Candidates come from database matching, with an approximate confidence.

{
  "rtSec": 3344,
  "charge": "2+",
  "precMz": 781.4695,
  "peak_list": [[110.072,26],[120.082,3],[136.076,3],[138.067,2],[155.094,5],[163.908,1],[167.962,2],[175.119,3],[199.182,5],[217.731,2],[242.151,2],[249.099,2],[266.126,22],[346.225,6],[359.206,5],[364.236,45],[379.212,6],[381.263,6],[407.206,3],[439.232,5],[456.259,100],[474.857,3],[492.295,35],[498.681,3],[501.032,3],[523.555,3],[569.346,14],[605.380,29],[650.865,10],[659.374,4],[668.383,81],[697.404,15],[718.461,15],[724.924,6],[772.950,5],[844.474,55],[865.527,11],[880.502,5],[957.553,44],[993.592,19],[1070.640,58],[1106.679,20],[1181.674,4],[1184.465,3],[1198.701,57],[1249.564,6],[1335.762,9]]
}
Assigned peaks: 175.119 y1, 359.206 y3, 456.259 y4, 569.346 y5, 697.404 y6, 844.474 y7, 957.553 y8, 1070.640 y9, 1198.701 y10, 1335.762 y11, 668.383 y11(2+), 724.924 y12(2+), 364.236 b3, 492.295 b4, 605.380 b5, 718.461 b6, 865.527 b7, 993.592 b8, 1106.679 b9, 439.232 y4-NH3, 1181.674 y10-NH3, 659.374 y11-H2O(2+), 346.225 b3-H2O, 199.182 a2, 772.950 prec-NH3(2+), 242.151 int QL, 266.126 int HQ, 379.212 int LHQ, 110.072 Imm-H, 120.082 Imm-F
Proposed sequence: LLHQLIFQIPPSR
Reliability: 0.99
PTMs: none
Formula: C74H120N20O17
Precursor error: +6.7 ppm
Explained intensity: 92%
Source protein: Acidic fibroblast growth factor intracellular-binding protein (FIBP, O43427)
Species: Homo sapiens
Precursor neutral mass: 1560.924 Da

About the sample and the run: The sample was sourced from Homo sapiens. Protease used: trypsin. The data were collected using HCD fragmentation.